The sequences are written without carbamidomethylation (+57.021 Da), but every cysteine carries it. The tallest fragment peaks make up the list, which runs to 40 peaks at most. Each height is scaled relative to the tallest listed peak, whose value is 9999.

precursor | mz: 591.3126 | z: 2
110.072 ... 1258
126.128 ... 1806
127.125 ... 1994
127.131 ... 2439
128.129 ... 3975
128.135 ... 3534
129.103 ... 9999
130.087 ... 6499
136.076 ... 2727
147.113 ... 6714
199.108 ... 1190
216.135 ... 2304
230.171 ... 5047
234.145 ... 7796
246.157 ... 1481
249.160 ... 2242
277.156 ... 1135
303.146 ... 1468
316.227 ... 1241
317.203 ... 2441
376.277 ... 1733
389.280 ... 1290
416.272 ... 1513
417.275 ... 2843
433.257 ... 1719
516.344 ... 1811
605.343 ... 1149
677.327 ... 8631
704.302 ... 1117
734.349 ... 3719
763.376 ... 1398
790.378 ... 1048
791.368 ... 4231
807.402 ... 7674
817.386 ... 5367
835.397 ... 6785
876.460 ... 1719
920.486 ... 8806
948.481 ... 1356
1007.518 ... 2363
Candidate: no reliable match
Neutral mass: 1180.611 Da

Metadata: Sample species: Mus musculus. Recorded for this sample: strain: C57BL/6J; material: pancreatic islets.